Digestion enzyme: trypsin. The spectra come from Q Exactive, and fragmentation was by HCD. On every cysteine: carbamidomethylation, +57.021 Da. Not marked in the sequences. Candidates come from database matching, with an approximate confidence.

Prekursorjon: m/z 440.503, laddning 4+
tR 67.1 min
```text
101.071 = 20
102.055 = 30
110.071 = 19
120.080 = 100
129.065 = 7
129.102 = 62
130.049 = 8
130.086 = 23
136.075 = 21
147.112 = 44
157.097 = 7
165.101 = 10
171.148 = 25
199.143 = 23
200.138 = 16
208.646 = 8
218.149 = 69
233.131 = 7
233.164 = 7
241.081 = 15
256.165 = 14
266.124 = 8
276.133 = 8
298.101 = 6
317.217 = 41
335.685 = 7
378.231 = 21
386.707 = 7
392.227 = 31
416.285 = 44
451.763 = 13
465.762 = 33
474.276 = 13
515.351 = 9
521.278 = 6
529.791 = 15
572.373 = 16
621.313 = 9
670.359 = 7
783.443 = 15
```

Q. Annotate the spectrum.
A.
147.112  y1
218.149  y2
317.217  y3
416.285  y4
208.646  y4++
515.351  y5
572.373  y6
670.359  b5
335.685  b5++
783.443  b6
392.227  b6++
465.762  b7++
529.791  b8++
129.102  y1-H2O
130.086  y1-NH3
200.138  y2-H2O
521.278  b8-NH3++
157.097  int(GV)
171.148  int(VV-CO)
199.143  int(VV)
256.165  int(GVV)
266.124  int(HQ)
276.133  int(FQ)
101.071  imm Q
102.055  imm E
110.071  imm H
120.080  imm F
136.075  imm Y

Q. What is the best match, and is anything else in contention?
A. {"KIHQYLFQEGVVVAK": 0.99}

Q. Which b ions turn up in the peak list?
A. b5, b6, b7 and b8.